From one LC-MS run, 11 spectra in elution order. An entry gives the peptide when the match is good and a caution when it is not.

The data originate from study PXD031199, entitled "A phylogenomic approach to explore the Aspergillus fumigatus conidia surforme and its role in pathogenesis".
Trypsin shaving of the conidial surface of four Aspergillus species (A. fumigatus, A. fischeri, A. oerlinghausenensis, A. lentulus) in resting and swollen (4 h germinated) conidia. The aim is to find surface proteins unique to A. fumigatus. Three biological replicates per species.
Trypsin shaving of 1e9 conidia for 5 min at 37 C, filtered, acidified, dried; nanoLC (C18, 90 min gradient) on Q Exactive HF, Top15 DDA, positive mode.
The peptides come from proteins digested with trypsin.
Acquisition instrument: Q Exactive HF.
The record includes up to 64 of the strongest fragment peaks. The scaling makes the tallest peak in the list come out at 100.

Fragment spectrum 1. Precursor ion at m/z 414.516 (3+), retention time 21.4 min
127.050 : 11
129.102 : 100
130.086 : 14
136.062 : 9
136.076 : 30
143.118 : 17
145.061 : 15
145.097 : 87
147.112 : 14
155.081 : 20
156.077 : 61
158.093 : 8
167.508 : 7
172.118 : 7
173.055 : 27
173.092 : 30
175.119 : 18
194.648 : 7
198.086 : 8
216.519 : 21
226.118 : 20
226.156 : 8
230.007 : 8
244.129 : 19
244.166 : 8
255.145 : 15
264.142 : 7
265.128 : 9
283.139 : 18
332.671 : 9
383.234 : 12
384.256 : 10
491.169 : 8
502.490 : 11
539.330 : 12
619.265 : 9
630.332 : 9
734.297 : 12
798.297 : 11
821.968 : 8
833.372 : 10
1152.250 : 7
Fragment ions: no ion series assigned
Candidate: unassigned
Precursor neutral mass: 1240.526 Da

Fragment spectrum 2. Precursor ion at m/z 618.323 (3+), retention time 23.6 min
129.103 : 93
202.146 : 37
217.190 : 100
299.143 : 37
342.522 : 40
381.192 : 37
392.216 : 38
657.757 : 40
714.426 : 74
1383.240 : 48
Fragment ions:
714.426	y_6
129.103	y_1-H2O
Candidate: KINQNYNTYNLPKDK
Probability: 60%
Lower-ranked matches: other, probability 40%
Precursor neutral mass: 1851.947 Da

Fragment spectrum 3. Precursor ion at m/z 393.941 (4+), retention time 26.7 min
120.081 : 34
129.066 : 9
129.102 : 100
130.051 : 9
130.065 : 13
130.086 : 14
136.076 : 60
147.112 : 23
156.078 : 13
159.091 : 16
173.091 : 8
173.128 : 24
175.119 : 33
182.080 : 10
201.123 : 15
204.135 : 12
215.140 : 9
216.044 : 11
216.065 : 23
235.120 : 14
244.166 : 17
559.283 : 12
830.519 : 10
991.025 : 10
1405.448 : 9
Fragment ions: no ion series assigned
Candidate: unidentified
Precursor neutral mass: 1571.735 Da

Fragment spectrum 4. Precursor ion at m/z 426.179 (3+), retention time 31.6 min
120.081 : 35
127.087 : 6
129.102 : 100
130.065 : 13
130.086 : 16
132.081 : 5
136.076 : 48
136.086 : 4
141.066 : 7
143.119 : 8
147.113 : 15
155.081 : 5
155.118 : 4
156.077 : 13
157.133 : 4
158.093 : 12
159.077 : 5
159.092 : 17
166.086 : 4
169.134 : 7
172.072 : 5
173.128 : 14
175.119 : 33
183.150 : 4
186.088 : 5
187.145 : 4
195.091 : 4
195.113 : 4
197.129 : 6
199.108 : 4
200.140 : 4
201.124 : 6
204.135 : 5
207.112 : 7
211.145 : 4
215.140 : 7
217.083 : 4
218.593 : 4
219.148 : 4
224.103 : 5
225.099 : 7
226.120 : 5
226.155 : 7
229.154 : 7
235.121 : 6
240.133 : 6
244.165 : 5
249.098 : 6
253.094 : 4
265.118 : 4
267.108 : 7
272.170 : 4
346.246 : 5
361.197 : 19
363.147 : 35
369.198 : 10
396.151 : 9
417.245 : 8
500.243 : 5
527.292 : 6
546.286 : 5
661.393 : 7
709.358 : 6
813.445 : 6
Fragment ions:
175.119	y_1 +R
369.198	y_3 +GH
500.243	y_4 +M
267.108	b_2 +[Acetyl]-SH
396.151	b_3 +E
158.093	y_1-NH3
249.098	b_2-H2O
136.076	imm. Y
Candidate: [Acetyl]-SHEMSYMGHR
Probability: 30%
Lower-ranked matches: other, probability 70%
Precursor neutral mass: 1275.515 Da

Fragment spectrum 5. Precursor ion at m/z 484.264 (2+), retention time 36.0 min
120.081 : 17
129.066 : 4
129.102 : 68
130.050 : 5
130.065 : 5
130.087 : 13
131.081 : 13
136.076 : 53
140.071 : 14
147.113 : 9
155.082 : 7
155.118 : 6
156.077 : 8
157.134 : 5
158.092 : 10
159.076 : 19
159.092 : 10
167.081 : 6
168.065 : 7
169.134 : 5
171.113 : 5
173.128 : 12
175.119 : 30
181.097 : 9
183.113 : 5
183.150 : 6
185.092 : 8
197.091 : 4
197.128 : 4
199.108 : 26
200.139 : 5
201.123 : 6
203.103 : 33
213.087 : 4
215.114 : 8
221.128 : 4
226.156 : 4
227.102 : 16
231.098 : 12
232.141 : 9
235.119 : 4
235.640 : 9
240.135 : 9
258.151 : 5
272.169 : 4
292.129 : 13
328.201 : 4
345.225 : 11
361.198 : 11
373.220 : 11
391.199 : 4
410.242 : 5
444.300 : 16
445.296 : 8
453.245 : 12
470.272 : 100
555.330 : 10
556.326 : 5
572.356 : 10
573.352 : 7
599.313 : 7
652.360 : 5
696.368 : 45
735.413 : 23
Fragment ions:
175.119	y_1 +R
373.220	y_3 +PT
470.272	y_4 +P
235.640	y_4^2
599.313	y_5 +E
696.368	y_6 +P
159.076	b_2 +TG
158.092	y_1-NH3
453.245	y_4-NH3
131.081	a_2
Candidate: TGLPEPPTR
Probability: 95%
Lower-ranked matches: -
Mods: none
Matched intensity: 31%
Precursor neutral mass: 966.513 Da

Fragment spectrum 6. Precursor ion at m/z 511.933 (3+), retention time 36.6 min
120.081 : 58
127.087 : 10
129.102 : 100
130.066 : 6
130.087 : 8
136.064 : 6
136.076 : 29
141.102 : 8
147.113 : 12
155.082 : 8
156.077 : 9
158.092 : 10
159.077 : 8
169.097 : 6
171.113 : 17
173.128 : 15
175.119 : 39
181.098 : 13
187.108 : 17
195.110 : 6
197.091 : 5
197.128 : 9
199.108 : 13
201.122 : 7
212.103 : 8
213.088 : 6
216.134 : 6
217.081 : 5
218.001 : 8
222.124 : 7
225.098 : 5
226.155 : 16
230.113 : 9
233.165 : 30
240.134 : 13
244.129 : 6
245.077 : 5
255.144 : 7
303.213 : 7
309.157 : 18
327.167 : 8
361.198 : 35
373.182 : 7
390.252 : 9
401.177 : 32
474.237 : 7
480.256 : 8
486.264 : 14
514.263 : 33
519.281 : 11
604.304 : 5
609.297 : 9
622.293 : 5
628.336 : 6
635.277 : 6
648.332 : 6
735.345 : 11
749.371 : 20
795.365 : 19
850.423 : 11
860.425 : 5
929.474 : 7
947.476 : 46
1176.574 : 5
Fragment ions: no ion series assigned
Candidate: unidentified
Precursor neutral mass: 1532.777 Da

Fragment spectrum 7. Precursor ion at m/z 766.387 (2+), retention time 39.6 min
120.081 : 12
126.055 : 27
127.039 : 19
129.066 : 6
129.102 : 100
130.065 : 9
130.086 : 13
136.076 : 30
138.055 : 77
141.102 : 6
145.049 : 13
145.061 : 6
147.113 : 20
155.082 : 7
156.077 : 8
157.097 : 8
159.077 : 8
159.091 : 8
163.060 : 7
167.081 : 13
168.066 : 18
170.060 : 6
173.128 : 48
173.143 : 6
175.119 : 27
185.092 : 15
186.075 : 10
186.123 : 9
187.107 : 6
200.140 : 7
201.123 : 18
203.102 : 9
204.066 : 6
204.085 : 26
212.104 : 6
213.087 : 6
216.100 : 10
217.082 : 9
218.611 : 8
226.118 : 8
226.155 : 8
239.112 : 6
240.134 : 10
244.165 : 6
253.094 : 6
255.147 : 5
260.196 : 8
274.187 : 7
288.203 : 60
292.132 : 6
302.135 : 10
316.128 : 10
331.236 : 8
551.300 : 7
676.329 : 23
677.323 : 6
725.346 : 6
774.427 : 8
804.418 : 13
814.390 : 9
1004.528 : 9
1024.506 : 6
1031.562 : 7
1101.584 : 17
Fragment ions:
175.119	y_1 +R
288.203	y_2 +L
676.329	y_6
804.418	y_7 +K
1004.528	y_9 +SL
1101.584	y_10 +P
551.300	y_10^2
201.123	b_2 +SL
173.128	a_2
Candidate: SLDDPSLKSGEDLR
Probability: 80%
Lower-ranked matches: other, probability 20%
Precursor neutral mass: 1530.759 Da

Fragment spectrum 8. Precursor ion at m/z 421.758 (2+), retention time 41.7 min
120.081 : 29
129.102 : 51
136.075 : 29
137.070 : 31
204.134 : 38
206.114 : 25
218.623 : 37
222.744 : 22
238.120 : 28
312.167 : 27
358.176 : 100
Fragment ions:
204.134	y_2 +GK
129.102	y_1-H2O
Candidate: KTPVVGGGK
Probability: 40%
Lower-ranked matches: other, probability 60%
Precursor neutral mass: 841.501 Da

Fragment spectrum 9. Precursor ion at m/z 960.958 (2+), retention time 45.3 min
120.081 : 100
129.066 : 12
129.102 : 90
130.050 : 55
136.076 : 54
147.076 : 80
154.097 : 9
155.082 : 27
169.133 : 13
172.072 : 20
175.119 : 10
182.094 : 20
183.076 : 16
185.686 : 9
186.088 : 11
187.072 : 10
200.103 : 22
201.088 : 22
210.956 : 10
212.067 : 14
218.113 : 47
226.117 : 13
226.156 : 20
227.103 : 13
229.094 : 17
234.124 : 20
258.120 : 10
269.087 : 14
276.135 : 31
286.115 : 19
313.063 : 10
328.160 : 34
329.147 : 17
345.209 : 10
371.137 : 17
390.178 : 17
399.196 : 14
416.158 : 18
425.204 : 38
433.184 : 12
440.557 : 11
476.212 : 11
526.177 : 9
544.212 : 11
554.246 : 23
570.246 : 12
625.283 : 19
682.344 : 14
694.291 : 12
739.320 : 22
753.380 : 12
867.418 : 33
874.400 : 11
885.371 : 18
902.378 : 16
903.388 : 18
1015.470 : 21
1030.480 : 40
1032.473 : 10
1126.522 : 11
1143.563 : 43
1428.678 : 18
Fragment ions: no ion series assigned
Candidate: no reliable match
Precursor neutral mass: 1919.901 Da

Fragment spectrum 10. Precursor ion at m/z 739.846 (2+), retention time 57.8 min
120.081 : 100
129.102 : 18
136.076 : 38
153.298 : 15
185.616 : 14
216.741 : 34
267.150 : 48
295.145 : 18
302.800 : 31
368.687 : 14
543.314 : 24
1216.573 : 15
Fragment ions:
543.314	y_5
295.145	b_2 +FF
129.102	y_1-H2O
267.150	a_2
120.081	imm. F
136.076	imm. Y
Candidate: FFYFSDEPVEAK
Probability: 60%
Lower-ranked matches: other, probability 40%
Precursor neutral mass: 1477.677 Da

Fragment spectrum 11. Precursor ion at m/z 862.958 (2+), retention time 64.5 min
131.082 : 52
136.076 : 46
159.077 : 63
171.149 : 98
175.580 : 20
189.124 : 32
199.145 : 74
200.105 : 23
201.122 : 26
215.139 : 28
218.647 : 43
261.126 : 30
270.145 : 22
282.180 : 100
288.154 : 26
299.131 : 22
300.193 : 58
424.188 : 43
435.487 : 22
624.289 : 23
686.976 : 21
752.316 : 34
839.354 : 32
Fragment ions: no ion series assigned
Candidate: none found
Precursor neutral mass: 1723.901 Da